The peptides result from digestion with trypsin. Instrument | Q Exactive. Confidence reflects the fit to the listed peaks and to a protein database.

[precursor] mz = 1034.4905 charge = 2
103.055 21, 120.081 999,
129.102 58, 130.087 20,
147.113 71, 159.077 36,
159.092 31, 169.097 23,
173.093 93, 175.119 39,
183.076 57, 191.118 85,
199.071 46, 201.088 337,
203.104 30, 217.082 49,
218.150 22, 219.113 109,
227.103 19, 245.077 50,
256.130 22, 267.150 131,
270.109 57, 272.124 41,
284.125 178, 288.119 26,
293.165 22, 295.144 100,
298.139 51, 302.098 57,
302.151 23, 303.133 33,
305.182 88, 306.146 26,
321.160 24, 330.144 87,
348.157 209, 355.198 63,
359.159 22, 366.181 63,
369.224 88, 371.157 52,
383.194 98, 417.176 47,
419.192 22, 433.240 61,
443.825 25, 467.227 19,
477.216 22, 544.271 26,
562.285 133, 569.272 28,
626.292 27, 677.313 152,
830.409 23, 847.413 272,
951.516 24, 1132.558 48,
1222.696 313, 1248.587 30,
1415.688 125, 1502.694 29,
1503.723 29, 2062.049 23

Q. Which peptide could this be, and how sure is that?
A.
1) EAFFASPADVWGIDEQSAK	near certain

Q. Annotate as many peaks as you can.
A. {"120.081": "imm F", "201.088": "b2", "847.413": "y8", "348.157": "b3", "284.125": "int. PAD", "677.313": "y6", "562.285": "y5", "267.150": "int. FF-28", "1415.688": "y13", "219.113": "int. AF", "295.144": "int. FF", "383.194": "int. PADV", "173.093": "a2", "305.182": "y3", "330.144": "b3-18", "191.118": "int. AF-28", "147.113": "y1", "366.181": "int. AFF", "433.240": "y4", "129.102": "y1-18", "183.076": "b2-18", "371.157": "int. SPAD", "245.077": "int. DE", "217.082": "int. DE-28", "1132.558": "y10", "159.077": "int. AS", "159.092": "imm W", "1502.694": "y14", "569.272": "int. PADVW", "626.292": "int. PADVWG", "306.146": "int. FAS", "544.271": "y5-18", "169.097": "int. PA", "256.130": "int. ASP", "218.150": "y2", "477.216": "b4-18", "130.087": "y1-17"}

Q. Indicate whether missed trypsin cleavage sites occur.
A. No missed sites.

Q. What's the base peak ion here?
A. The ion observed at m/z 120.081 is imm F. It represents the immonium ion of phenylalanine.